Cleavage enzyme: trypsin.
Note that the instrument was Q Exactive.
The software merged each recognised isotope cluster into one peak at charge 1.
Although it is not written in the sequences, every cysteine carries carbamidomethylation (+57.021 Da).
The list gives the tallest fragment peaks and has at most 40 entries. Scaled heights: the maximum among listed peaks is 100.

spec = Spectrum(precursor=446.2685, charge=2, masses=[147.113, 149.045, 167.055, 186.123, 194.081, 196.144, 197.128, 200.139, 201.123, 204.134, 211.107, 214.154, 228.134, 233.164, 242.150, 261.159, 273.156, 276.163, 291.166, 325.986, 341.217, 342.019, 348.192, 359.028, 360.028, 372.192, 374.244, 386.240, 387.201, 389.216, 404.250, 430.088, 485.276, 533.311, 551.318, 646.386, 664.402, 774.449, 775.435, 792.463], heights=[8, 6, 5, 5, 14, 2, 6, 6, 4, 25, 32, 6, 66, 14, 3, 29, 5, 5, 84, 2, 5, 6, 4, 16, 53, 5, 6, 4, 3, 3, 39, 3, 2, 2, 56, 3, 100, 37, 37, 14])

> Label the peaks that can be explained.
y_6 664.40
y_3 291.17
b_2 228.13
y_5 551.32
y_4 404.25
y_7-NH3 775.44
y_7-H2O 774.45
b_2-NH3 211.11
internal IF 261.16
y_2 204.13
internal IF-CO 233.16
y_7 792.46
y_1 147.11
internal QI-CO 214.15
internal IFL 374.24
a_2 200.14
y_3-H2O 273.16
b_3 341.22
y_2-H2O 186.12
y_5++ 276.16
internal FLS 348.19
internal LS 201.12
y_4-H2O 386.24
internal QIF 389.22
y_6-H2O 646.39
internal QI 242.15
y_5-H2O 533.31

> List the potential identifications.
VQIFLSGK
Estimated probability: 0.99